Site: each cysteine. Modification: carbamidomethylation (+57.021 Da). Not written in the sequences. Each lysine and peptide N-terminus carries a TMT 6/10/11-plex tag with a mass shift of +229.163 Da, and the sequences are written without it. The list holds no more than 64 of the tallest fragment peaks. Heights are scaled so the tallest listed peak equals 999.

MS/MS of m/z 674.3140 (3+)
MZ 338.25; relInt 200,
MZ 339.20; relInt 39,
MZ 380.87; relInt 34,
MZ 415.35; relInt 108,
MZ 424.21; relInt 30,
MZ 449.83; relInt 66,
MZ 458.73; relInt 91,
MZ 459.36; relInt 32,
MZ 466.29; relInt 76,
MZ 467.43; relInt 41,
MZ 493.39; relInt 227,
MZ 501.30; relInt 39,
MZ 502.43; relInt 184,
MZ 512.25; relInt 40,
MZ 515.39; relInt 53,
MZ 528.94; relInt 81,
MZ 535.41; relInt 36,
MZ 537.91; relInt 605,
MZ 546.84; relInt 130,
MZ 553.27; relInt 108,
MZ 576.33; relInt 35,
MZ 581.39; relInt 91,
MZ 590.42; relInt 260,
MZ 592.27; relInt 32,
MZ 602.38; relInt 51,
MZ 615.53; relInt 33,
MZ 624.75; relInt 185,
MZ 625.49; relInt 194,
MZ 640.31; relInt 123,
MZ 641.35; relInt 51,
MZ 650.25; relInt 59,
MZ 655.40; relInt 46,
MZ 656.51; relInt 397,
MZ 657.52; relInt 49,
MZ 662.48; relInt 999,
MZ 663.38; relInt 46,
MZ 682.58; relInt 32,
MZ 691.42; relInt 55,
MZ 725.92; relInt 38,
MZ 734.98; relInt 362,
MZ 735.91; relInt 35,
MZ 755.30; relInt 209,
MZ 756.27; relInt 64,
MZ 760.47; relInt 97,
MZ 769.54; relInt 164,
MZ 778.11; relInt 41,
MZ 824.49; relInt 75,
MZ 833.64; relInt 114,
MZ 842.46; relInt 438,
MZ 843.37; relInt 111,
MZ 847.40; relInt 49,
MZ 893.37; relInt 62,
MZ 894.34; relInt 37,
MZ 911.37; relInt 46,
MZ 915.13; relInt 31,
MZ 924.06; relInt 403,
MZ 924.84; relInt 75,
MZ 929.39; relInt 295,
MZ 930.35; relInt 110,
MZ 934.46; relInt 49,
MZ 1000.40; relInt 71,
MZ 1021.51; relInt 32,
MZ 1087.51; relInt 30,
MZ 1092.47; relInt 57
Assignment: AAETASSSSASSDSSQYR (99%)
Modifications: only the fixed ones | Elemental formula: C77[13C]4H130N23[15N]O36 | Intensity explained: 60% | Bond coverage: 14 of 17 | From protein: Phospholipid phosphatase-related protein type 3 (PLPPR3, Q6T4P5) | Protein positions: 553-570 | Taxon: Homo sapiens | Precursor neutral mass: 2019.920 Da | Order not shown by the fragments: A1-E3, A5-S6
Identified fragments:
338.25 → y2
466.29 → y3
553.27 → y4
640.31 → y5
755.30 → y6
929.39 → y8
1000.40 → y9
1087.51 → y10
501.30 → b3
602.38 → b4
760.47 → b6
847.40 → b7
934.46 → b8
1021.51 → b9
1092.47 → b10
546.84 → b10(2+)
590.42 → b11(2+)
691.42 → b13(2+)
734.98 → b14(2+)
924.06 → b17(2+)
911.37 → y8-H2O
655.40 → b5-H2O
502.43 → b9-H2O(2+)
537.91 → b10-H2O(2+)
581.39 → b11-H2O(2+)
624.75 → b12-H2O(2+)
769.54 → b15-H2O(2+)
833.64 → b16-H2O(2+)
842.46 → y7 or b16(2+)
641.35 → y5 13C
756.27 → y6 13C
930.35 → y8 13C

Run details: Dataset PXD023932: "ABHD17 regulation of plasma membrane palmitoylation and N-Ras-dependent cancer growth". Biological source: Homo sapiens. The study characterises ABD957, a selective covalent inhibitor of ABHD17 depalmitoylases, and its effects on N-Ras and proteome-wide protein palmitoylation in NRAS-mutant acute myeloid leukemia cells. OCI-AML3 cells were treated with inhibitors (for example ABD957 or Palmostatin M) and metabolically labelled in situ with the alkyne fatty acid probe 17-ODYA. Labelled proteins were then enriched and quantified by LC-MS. Sample details: strain: OCI-AML3; material: cells. Protein digestion was performed with trypsin. Dissociation method: CID. Fragment tolerance: 0.5 m/z.